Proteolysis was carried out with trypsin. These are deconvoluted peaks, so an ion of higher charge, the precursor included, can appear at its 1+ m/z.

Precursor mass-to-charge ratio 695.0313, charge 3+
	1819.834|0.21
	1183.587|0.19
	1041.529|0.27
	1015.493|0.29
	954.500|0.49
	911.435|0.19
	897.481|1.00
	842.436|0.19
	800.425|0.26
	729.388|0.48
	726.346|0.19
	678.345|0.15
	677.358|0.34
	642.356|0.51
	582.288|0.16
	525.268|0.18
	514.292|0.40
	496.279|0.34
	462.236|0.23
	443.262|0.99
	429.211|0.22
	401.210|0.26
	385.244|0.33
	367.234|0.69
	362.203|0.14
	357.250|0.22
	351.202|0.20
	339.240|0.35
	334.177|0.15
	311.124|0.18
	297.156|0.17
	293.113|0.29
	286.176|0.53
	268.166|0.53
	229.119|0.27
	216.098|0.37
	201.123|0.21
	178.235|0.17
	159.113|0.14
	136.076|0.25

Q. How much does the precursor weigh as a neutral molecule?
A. Result 2082.072 Da; calc: (m/z − 1.00728) × 3.

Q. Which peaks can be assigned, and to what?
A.
ion	m/z
y4	443.26
y7	642.36
y8	729.39
y9	800.43
y10	897.48
y11	954.50
y12	1041.53
b2	216.10
b4	429.21
b8	842.44
b7-NH3	726.35
int VT	201.12
int SVV-H2O	268.17
int SVV	286.18
int PAQ	297.16
int SVVV	385.24

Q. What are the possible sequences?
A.
* SQNVQSVVVTSGPASGAAPAQK (confidence 99%)

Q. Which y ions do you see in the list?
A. y4, y7, y8, y9, y10, y11 and y12.

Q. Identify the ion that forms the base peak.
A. m/z 897.481 is assigned as y10, that is, the last 10 residues (PASGAAPAQK), charge 1+.

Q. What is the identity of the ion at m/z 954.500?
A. The ion at m/z 954.500 is y11, corresponding to the last 11 residues (GPASGAAPAQK), charge 1+.